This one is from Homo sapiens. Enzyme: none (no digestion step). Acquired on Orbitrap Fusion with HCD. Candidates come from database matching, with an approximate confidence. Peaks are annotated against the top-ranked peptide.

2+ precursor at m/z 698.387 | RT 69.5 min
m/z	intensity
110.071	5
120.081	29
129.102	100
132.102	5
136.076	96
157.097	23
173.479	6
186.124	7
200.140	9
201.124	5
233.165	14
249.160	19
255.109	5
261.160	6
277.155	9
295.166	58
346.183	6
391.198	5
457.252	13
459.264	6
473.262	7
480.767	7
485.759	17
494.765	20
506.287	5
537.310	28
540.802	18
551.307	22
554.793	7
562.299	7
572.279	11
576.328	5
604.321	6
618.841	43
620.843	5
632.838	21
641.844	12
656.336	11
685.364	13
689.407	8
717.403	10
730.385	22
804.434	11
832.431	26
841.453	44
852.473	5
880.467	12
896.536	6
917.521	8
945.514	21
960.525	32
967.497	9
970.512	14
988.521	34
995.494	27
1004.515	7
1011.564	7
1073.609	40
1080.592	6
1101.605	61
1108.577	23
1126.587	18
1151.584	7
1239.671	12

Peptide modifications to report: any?
No modification to report.

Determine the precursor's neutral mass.
Using (m/z − 1.00728) × 2, the mass is 1394.759 Da.

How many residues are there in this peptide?
It contains 12 residues.

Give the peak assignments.
* 132.102 = y1
* 295.166 = y2
* 896.536 = y7
* 1011.564 = y8
* 506.287 = y8++
* 1126.587 = y9
* 1239.671 = y10
* 157.097 = b2
* 656.336 = b6
* 841.453 = b8
* 988.521 = b9
* 494.765 = b9++
* 1101.605 = b10
* 551.307 = b10++
* 632.838 = b11++
* 277.155 = y2-H2O
* 537.310 = y4-H2O
* 1108.577 = y9-H2O
* 554.793 = y9-H2O++
* 970.512 = b9-H2O
* 485.759 = b9-H2O++
* 129.102 = a2
* 960.525 = a9
* 1073.609 = a10
* 186.124 = int. GK
* 233.165 = int. FI-CO
* 261.160 = int. FI
* 457.252 = int. DRGK
* 120.081 = immonium F
* 136.076 = immonium Y

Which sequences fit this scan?
GVIDDRGKFIYI
Reliability: 0.99
Also possible: -

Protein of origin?
DDRGK domain-containing protein 1 (DDRGK1, Q96HY6), residues 260 to 271.

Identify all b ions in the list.
b2, b6, b8, b9, b10 and b11.

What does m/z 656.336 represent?
For m/z 656.336, the assignment is b6: the first 6 residues (GVIDDR), charge 1+.